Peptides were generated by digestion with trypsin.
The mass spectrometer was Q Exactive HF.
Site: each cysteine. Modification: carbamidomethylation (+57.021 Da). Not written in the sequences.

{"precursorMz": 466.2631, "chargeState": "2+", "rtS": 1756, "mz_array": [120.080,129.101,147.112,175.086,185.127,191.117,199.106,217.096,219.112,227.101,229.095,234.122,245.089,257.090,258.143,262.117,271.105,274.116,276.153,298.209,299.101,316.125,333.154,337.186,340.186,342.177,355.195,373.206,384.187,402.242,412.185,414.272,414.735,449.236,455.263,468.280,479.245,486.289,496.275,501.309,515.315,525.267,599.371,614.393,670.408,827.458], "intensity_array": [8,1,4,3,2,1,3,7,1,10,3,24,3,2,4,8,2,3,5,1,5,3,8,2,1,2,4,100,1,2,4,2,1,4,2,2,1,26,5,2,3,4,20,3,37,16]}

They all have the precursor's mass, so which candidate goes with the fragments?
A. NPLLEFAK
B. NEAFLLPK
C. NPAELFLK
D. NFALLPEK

D fits best.

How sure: near certain
Ions assigned: 120.080 [immonium F], 129.101 [y1-H2O+], 147.112 [y1+], 185.127 [internal-AL], 191.117 [internal-FA-CO], 199.106 [internal-PE-CO], 219.112 [internal-FA], 227.101 [internal-PE], 234.122 [a2+], 245.089 [b2-NH3+], 258.143 [y2-H2O+], 262.117 [b2+], 276.153 [y2+], 298.209 [internal-ALL], 316.125 [b3-NH3+], 333.154 [b3+], 340.186 [internal-LPE], 355.195 [y3-H2O+], 373.206 [y3+], 468.280 [y4-H2O+], 486.289 [y4+], 599.371 [y5+], 670.408 [y6+]